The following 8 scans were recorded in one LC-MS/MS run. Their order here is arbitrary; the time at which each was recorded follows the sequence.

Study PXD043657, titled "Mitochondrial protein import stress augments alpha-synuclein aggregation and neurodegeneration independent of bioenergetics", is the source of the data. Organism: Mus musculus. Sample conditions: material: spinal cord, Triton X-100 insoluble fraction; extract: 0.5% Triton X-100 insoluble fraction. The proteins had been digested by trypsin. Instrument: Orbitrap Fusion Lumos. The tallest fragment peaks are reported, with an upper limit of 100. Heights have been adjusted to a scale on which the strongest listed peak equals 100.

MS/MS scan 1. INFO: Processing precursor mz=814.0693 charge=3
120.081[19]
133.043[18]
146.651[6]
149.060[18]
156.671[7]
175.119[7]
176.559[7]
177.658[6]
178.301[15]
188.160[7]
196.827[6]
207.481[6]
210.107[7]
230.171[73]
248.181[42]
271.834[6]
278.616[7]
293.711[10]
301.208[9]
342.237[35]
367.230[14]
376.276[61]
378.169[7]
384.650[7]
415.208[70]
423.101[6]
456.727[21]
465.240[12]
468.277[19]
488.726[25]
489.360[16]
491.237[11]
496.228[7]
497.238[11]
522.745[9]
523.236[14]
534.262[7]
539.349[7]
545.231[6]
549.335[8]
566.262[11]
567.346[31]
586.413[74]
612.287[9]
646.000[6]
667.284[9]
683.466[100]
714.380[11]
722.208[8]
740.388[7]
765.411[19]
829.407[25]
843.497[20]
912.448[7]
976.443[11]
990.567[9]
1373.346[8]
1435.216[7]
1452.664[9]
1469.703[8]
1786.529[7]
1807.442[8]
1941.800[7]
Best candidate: (tmt)-HTVM(ox)DM(ox)C(cam)SQVFC(cam)PPLK(tmt) - very high
Fragment annotation: y(4) 683.466, y(3) 586.413, tag ion 230.171, b(5)^2 415.208, y(1) 376.276, y(4)^2 342.237, b(3) 567.346, b(5) 829.407, b(6)^2 488.726, y(5) 843.497, imm. F 120.081, b(2) 468.277, b(5)-64 765.411, imm. C(cam) 133.043, y(2) 489.360, b(1) 367.230, b(4) 714.380, b(6) 976.443, y(3)^2 293.711, b(9)-18^2 667.284, y(6) 990.567, b(3)-18 549.335, a(3) 539.349, b(6)-64 912.448, internal-DM(ox)C(cam) 423.101
Elution time: 74.2 minutes

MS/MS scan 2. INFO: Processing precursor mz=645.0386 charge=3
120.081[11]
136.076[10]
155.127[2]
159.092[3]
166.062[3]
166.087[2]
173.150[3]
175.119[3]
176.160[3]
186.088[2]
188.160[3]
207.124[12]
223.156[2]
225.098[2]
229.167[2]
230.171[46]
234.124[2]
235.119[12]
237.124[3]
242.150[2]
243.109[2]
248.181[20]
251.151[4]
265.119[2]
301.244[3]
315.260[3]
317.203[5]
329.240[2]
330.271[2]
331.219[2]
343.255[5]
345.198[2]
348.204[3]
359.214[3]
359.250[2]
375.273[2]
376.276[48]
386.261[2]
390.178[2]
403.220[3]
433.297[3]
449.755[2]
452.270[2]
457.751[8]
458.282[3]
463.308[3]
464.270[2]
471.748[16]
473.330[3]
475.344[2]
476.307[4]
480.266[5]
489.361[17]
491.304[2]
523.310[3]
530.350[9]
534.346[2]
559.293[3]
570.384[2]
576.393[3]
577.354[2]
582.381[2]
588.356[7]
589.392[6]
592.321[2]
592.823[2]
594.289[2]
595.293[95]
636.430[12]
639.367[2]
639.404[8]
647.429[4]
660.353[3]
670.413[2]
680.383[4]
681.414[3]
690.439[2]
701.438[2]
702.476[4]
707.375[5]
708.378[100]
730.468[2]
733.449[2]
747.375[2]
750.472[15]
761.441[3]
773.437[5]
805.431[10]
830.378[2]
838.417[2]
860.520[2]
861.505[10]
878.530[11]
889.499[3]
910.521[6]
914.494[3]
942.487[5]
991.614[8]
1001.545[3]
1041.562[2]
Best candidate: (tmt)-SYDLPHLQNFIK(tmt) - very high
Fragment annotation: b(4) 708.378, b(3) 595.293, y(1) 376.276, tag ion 230.171, y(2) 489.361, b(6)^2 471.748, y(4) 750.472, y(3) 636.430, internal-PH-28 207.124, internal-PH 235.119, imm. F 120.081, y(5) 878.530, y(5)-17 861.505, b(5) 805.431, imm. Y 136.076, y(6) 991.614, b(6) 942.487, b(2) 480.266, b(1) 317.203, a(4) 680.383, internal-HL 251.151, internal-LPH 348.204, a(6) 914.494, internal-QNF 390.178, b(8)^2 M+1 592.823, internal-LQ 242.150, y(4)-17 733.449, internal-HL-28 223.156, b(8)^2 592.321, parent-17^3 639.367, y(1)-17 359.250, a(2) 452.270, internal-QN 243.109
Further peaks fit a co-eluting peptide: (tmt)-VFLLPDK(tmt), 2+, precursor 645.42. Ions: b(2) 476.307, y(2) 491.304, y(3) 588.356, b(3) 589.392, y(4) 701.438, b(4) 702.476
Elution time: 96.3 minutes

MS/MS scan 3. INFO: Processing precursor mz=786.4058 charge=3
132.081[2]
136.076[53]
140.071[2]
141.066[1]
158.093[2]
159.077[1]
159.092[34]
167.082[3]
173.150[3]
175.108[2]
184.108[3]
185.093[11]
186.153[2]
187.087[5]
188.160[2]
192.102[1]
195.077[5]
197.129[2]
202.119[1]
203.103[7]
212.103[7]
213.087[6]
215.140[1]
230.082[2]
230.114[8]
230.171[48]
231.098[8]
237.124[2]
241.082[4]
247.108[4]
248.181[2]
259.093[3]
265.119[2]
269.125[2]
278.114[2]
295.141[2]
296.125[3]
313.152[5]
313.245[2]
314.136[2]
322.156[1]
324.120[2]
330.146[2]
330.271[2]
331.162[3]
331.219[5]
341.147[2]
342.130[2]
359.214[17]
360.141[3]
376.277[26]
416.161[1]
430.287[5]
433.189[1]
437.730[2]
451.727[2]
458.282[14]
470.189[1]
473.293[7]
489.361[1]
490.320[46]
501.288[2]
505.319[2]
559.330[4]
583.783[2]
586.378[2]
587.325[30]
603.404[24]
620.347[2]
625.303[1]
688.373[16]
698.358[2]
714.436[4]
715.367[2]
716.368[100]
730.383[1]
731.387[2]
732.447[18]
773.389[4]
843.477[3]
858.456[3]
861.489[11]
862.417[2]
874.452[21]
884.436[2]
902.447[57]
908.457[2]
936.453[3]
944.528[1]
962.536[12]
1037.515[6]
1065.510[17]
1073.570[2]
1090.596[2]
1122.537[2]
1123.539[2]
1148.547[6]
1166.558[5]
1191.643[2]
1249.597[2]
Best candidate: (tmt)-EVEEWYTTQTEELNK(tmt) - very high
Fragment annotation: b(4) 716.368, b(5) 902.447, imm. Y 136.076, tag ion 230.171, y(2) 490.320, imm. W 159.092, b(3) 587.325, y(1) 376.277, y(3) 603.404, a(5) 874.452, y(4) 732.447, b(6) 1065.510, b(1) 359.214, a(4) 688.373, b(2) 458.282, y(6) 962.536, internal-TT-18 185.093, y(5) 861.489, internal-TQ 230.114, internal-TE 231.098, internal-TQ-18 212.103, internal-TT 203.103, y(2)-17 473.293, a(6) 1037.515, internal-TE-18 213.087, b(7)-18 1148.547, b(7) 1166.558, internal-TTQ-18 313.152, a(2) 430.287, a(1) 331.219, a(3) 559.330, y(4)-18 714.436, internal-EE-18 241.082, internal-YT-18 247.108, internal-EE 259.093, y(5)-18 843.477, internal-TEE 360.141, internal-TTQ 331.162, internal-TT-28 175.108, internal-TEE-18 342.130, y(7)-17 1073.570, internal-YT 265.119, internal-YT-28 237.124, b(8)-18 1249.597, b(5)-18 884.436, b(4)-18 698.358, y(7) 1090.596, y(3)-17 586.378, y(8) 1191.643, y(6)-18 944.528, internal-TQ-28 202.119
Elution time: 96.8 minutes

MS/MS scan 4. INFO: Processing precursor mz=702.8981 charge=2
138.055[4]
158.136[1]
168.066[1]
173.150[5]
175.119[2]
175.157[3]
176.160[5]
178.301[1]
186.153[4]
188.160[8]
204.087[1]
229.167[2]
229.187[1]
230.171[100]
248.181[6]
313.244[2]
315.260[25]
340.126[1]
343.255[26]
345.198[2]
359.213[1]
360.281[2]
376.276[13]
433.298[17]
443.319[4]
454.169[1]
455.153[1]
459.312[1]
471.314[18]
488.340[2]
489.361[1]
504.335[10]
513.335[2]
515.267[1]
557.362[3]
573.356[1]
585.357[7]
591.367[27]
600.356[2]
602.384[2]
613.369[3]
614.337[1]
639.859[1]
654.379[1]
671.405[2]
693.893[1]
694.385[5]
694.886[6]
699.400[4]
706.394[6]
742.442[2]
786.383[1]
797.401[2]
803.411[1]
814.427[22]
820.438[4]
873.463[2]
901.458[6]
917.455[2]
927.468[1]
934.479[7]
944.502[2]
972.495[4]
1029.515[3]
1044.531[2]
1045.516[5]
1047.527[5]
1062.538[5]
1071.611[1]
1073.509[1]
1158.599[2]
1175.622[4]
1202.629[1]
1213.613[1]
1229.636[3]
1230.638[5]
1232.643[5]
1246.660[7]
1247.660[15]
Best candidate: (tmt)-LQNNDSAGK(tmt) - very high
Fragment annotation: tag ion 230.171, y(4) 591.367, b(1) 343.255, a(1) 315.260, b(5) 814.427, b(2) 471.314, y(2) 433.298, y(1) 376.276, y(3) 504.335, b(3) 585.357, y(7) 934.479, y(5) 706.394, b(6) 901.458, parent-17^2 M+1 694.886, y(8) 1062.538, y(8)-17 1045.516, parent-17^2 694.385, y(6) 820.438, b(7) 972.495, b(4) 699.400, a(2) 443.319, b(8) 1029.515, a(3) 557.362, a(4) 671.405, a(7) 944.502, y(8)-18 1044.531, b(5)-17 797.401, y(7)-17 917.455, a(6) 873.463, parent-18^2 693.893, y(4)-18 573.356, y(6)-17 803.411
Elution time: 36.9 minutes

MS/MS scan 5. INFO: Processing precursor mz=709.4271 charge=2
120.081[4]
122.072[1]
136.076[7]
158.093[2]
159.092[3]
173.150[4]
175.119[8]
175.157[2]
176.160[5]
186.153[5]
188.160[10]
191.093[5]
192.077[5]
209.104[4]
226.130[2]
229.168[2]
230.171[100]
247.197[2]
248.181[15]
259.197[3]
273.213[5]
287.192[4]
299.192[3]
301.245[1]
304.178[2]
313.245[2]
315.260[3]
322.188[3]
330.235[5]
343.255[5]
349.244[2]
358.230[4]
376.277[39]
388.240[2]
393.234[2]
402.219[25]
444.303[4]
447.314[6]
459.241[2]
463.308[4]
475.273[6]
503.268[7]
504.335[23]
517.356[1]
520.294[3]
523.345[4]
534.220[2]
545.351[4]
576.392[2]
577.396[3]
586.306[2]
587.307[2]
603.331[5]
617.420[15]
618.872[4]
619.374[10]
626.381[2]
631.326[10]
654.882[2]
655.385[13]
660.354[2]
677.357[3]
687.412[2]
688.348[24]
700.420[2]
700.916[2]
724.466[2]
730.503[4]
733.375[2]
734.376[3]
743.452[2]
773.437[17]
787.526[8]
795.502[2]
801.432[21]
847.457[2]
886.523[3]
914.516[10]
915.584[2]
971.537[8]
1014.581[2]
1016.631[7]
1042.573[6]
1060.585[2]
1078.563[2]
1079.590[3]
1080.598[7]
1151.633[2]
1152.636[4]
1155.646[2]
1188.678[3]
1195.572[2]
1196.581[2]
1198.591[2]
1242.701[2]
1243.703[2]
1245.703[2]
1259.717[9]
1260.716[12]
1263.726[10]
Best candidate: (tmt)-GDTQGLLGAK(tmt) - very high
Fragment annotation: tag ion 230.171, y(1) 376.277, b(2) 402.219, b(5) 688.348, y(3) 504.335, b(6) 801.432, a(6) 773.437, y(4) 617.420, b(7) 914.516, b(4) 631.326, y(6) 787.526, b(8) 971.537, b(3) 503.268, y(8) 1016.631, y(2) 447.314, b(9) 1042.573, a(3) 475.273, a(4) 603.331, y(5) 730.503, b(1) 287.192, a(7) 886.523, a(1) 259.197, y(7) 915.584, parent-17^2 700.916, parent-18^2 700.420, a(5) 660.354, a(9) 1014.581
Elution time: 75.4 minutes

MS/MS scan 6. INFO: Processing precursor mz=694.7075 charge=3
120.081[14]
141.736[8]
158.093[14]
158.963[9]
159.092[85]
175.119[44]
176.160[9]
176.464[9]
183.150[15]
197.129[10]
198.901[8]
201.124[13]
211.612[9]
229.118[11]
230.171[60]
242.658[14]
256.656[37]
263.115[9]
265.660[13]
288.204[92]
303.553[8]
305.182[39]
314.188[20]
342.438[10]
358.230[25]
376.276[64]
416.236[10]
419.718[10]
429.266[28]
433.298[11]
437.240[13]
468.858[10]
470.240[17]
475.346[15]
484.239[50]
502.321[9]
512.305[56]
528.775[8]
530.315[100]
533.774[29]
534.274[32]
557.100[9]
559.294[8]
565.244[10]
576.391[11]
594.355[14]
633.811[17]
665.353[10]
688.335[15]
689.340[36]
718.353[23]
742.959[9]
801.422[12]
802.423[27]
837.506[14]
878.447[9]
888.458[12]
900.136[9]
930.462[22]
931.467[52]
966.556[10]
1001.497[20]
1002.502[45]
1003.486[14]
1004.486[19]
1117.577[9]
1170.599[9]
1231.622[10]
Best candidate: (tmt)-QATPPIELDAVWEDIR - very high
Fragment annotation: b(3) 530.315, y(2) 288.204, imm. W 159.092, tag ion 230.171, b(3)-18 512.305, y(1) 175.119, b(2) 429.266, b(1) 358.230, y(5) 718.353, b(6) 837.506, y(1)-17 158.093, y(8) 1003.486, internal-PPIE 437.240, y(7) 888.458, b(7) 966.556, internal-PPIELD 665.353, a(3) 502.321
Elution time: 118.7 minutes

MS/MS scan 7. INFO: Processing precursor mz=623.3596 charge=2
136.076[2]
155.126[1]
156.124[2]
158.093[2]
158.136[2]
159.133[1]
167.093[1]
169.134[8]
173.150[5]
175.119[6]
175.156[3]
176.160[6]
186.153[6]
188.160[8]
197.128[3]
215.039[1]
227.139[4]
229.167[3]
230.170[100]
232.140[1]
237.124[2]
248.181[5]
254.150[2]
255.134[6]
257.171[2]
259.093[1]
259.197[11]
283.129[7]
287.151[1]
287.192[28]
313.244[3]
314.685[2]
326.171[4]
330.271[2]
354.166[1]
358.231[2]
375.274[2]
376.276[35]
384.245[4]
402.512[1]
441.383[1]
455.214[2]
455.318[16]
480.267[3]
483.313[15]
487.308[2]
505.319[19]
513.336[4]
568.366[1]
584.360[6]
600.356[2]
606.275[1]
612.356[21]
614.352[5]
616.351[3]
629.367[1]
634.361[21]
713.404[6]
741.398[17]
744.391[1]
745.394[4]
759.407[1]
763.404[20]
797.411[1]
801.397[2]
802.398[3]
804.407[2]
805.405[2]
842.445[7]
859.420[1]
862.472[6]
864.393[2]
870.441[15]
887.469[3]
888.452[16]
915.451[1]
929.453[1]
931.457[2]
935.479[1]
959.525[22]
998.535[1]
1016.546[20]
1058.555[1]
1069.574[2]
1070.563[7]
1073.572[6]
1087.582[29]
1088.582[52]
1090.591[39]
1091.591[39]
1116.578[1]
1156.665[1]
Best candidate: (tmt)-GPVEEEK(tmt) - very high
Fragment annotation: tag ion 230.170, y(1) 376.276, b(1) 287.192, y(6) 959.525, y(3) 634.361, b(4) 612.356, y(4) 763.404, y(2) 505.319, b(5) 741.398, a(3) 455.318, b(3) 483.313, b(6) 870.441, a(1) 259.197, a(6) 842.445, y(5) 862.472, a(5) 713.404, a(4) 584.360, parent-18^2 614.352, internal-PVE 326.171, y(4)-18 745.394, b(2) 384.245, y(3)-18 616.351, y(6)^2 480.267, y(2)-18 487.308, internal-PVEE 455.214
Elution time: 44.0 minutes

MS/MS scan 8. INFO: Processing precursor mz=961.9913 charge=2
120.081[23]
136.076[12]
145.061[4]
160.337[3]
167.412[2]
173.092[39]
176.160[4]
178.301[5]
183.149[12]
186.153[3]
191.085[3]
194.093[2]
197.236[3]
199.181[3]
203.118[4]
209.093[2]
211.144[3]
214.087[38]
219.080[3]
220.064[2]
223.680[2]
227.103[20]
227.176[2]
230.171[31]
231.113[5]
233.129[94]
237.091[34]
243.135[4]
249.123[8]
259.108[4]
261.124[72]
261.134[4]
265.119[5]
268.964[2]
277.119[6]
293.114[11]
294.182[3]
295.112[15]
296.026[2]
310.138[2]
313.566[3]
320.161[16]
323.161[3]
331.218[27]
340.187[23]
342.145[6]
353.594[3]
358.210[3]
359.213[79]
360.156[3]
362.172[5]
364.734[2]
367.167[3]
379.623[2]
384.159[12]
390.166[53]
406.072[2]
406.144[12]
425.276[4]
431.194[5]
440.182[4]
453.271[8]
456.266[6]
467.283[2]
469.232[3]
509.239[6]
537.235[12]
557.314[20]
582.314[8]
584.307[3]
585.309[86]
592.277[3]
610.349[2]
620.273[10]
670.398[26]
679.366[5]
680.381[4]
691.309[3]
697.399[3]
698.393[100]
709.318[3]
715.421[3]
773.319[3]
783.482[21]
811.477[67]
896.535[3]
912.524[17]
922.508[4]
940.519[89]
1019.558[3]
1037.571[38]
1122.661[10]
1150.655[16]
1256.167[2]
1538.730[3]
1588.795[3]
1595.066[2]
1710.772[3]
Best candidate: (tmt)-EPELLEPIPYEFM(ox)A - very high
Fragment annotation: b(4) 698.393, internal-PY-28 233.129, b(6) 940.519, b(3) 585.309, b(1) 359.213, internal-PY 261.124, b(5) 811.477, internal-PYE 390.166, y(2)-64 173.092, b(7) 1037.571, y(2) 237.091, tag ion 230.171, a(1) 331.218, a(4) 670.398, internal-PEL 340.187, imm. F 120.081, a(5) 783.482, a(3) 557.314, internal-PE 227.103, a(6) 912.524, b(8) 1150.655, y(3)-64 320.161, internal-FM(ox) 295.112, internal-PI-28 183.149, imm. Y 136.076, internal-PYEF 537.235, y(3) 384.159, internal-YE 293.114, a(8) 1122.661, internal-PELLE 582.314, internal-PELL 453.271, internal-EF-28 249.123, b(2) 456.266, internal-EF 277.119, internal-YE-28 265.119, internal-PELLEP 679.366, b(6)-18 922.508, internal-YEF 440.182, b(4)-18 680.381, internal-EF-18 259.108, internal-EL 243.135, y(2)-18 219.080, internal-LL-28 199.181, b(7)-18 1019.558, internal-PI 211.144, y(6) 773.319, y(6)-64 709.318, internal-PE-18 209.093, internal-LL 227.176
Elution time: 123.7 minutes